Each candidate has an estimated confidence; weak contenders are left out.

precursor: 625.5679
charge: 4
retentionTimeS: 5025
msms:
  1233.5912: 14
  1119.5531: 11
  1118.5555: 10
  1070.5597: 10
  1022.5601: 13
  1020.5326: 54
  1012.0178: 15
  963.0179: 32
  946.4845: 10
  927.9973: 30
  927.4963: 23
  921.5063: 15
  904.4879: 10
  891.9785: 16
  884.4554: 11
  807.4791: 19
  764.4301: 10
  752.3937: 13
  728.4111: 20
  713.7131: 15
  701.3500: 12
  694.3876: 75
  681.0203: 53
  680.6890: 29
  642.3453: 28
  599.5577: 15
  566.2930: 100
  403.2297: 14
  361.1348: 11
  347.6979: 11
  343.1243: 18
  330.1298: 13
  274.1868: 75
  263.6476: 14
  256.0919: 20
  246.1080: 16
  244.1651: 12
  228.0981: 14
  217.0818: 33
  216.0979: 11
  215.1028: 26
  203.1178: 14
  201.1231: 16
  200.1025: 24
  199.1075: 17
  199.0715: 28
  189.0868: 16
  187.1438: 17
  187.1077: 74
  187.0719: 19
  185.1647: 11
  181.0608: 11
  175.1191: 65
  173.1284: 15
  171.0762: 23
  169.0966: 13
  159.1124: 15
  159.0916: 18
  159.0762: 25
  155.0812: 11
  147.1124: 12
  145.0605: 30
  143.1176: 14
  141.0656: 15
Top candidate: SGTDVDAANLRETFTNLKYEVR
Confidence: 99%
Mods: none
Formula: C107H171N31O38
Theoretical neutral mass: 2498.2401 Da
Precursor error: +0.9 ppm
Cleavages seen: 15 of 21
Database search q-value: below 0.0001
Precursor neutral mass: 2498.242 Da
Residues the ladder does not order: S1-G2, N9-F14
Identified fragments:
  175.1191 y1
  274.1868 y2
  403.2297 y3
  566.2930 y4
  694.3876 y5
  347.6979 y5 2+
  807.4791 y6
  921.5063 y7
  1022.5601 y8
  891.9785 y14 2+
  927.4963 y15 2+
  963.0179 y16 2+
  642.3453 y16 3+
  1020.5326 y17 2+
  680.6890 y17 3+
  713.7131 y18 3+
  145.0605 b2
  246.1080 b3
  361.1348 b4
  904.4879 y7-NH3
  1012.0178 y17-NH3 2+
  228.0981 b3-H2O
  343.1243 b4-H2O
  141.0656 GT-H2O internal
  159.0762 GT internal
  187.0719 DA internal
  187.1077 DV-CO internal
  189.0868 TD-CO internal
  199.0715 TD-H2O internal
  215.1028 DV internal
  216.0979 TN internal
  217.0818 TD internal
  330.1298 DVD internal
  681.0203 y17 3+ 13C
  927.9973 y15 2+ 13C

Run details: The specimen is from Equus caballus. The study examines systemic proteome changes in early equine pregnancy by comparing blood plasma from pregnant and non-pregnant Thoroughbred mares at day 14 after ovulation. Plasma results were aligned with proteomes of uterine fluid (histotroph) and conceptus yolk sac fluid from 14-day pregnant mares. The proteins were cleaved with trypsin. Peptide fragmentation: HCD.